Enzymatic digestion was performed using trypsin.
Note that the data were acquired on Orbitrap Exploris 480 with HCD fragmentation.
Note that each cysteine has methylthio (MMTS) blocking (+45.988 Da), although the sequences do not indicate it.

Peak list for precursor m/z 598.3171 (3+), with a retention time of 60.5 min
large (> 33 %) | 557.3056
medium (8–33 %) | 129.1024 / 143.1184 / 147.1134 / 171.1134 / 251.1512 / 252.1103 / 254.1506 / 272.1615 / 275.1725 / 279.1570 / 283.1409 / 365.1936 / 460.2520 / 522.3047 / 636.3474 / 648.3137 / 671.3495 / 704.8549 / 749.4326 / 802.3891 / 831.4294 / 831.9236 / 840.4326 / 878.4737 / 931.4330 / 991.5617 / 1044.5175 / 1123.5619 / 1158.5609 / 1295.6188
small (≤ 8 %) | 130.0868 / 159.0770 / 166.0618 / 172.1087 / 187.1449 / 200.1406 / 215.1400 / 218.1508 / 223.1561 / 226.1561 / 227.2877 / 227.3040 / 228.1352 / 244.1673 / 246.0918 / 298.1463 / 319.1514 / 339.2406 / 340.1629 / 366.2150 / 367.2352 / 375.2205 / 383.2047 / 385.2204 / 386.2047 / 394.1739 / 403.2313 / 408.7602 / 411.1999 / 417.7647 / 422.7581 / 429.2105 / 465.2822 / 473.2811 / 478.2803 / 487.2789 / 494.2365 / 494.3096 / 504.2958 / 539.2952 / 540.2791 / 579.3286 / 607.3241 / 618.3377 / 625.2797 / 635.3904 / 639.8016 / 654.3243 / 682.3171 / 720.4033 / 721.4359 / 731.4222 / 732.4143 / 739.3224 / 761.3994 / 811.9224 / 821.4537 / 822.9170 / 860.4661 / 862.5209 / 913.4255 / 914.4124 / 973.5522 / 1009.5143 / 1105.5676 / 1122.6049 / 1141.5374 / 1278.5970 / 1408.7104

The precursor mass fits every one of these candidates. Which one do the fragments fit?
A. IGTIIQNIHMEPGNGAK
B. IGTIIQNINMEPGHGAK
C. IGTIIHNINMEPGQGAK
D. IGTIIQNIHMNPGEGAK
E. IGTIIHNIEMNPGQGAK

Option: E; peptide: IGTIIHNIEMNPGQGAK.

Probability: 99%
Peak annotations: 129.1024 = y1-H2O | 130.0868 = y1-NH3 | 143.1184 = a2 | 147.1134 = y1 | 159.0770 = internal GT | 171.1134 = b2 | 187.1449 = internal TI-CO | 200.1406 = y2-H2O | 215.1400 = internal TI | 218.1508 = y2 | 223.1561 = internal IH-CO | 228.1352 = internal NI | 244.1673 = a3 | 246.0918 = internal MN | 251.1512 = internal IH | 252.1103 = internal HN | 254.1506 = b3-H2O | 272.1615 = b3 | 275.1725 = y3 | 279.1570 = y6++ | 283.1409 = internal PGQ | 340.1629 = internal PGQG | 365.1936 = internal IHN | 366.2150 = b7-H2O++ | 367.2352 = b4-H2O | 375.2205 = b7++ | 385.2204 = y4-H2O | 386.2047 = y4-NH3 | 403.2313 = y4 | 411.1999 = internal PGQGA | 422.7581 = b8-H2O++ | 460.2520 = y5 | 465.2822 = internal TIIH | 478.2803 = internal IIHN | 487.2789 = b9-H2O++ | 494.2365 = internal HNIE | 540.2791 = y6-NH3 | 557.3056 = y6 | 635.3904 = b6 | 639.8016 = y12-NH3++ | 648.3137 = y12++ | 654.3243 = y7-NH3 | 671.3495 = y7 | 704.8549 = y13++ | 721.4359 = a7 | 731.4222 = b7-H2O | 749.4326 = b7 | 761.3994 = y14++ | 802.3891 = y8 | 811.9224 = y15++ | 831.4294 = y16-H2O++ | 831.9236 = y16-NH3++ | 840.4326 = y16++ | 862.5209 = b8 | 913.4255 = y9-H2O | 914.4124 = y9-NH3 | 931.4330 = y9 | 973.5522 = b9-H2O | 991.5617 = b9 | 1044.5175 = y10 | 1105.5676 = b10-NH3 | 1122.6049 = b10 | 1141.5374 = y11-NH3 | 1158.5609 = y11 | 1278.5970 = y12-NH3 | 1295.6188 = y12 | 1408.7104 = y13